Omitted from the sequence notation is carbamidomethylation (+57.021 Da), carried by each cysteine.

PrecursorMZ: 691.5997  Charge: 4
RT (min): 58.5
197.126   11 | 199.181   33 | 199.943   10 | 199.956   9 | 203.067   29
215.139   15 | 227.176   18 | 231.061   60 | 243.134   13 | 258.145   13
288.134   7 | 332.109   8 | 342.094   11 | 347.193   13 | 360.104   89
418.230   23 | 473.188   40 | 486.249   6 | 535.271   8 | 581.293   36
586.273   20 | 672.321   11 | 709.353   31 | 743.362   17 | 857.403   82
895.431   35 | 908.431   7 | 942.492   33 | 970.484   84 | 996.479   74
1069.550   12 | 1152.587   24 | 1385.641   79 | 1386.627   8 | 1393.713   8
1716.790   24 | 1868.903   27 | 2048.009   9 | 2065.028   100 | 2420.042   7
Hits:
1. DDEILIPVSNHHANLVTWQYAAEK (99%)
Modified residues: none; Chemical formula: C124H187N33O39; Calculated monoisotopic mass: 2762.3664 Da; Error: +1.2 ppm; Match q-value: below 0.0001; Precursor neutral mass: 2762.370 Da
Peak assignments:
197.126   11 [?] | 199.181   33 [int IL-CO] | 199.943   10 [?] | 199.956   9 [?] | 203.067   29 [a2]
215.139   15 [int EI-CO] | 227.176   18 [int IL] | 231.061   60 [b2] | 243.134   13 [int EI] | 258.145   13 [y2-H2O]
288.134   7 [int TW] | 332.109   8 [a3] | 342.094   11 [b3-H2O] | 347.193   13 [y3] | 360.104   89 [b3]
418.230   23 [y4] | 473.188   40 [b4] | 486.249   6 [?] | 535.271   8 [?] | 581.293   36 [y5]
586.273   20 [b5] | 672.321   11 [int PVSNHH] | 709.353   31 [y6] | 743.362   17 [?] | 857.403   82 [?]
895.431   35 [y7] | 908.431   7 [?] | 942.492   33 [?] | 970.484   84 [?] | 996.479   74 [y8]
1069.550   12 [?] | 1152.587   24 [?] | 1385.641   79 [?] | 1386.627   8 [?] | 1393.713   8 [y12]
1716.790   24 [?] | 1868.903   27 [y16] | 2048.009   9 [y18-NH3] | 2065.028   100 [y18] | 2420.042   7 [?]

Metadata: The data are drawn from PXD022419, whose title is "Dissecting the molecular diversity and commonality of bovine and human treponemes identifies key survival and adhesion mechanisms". Experimental condition: organism: Treponema phagedenis; material: cell pellet. Digested with trypsin. Mass spectrometer used: Q Exactive.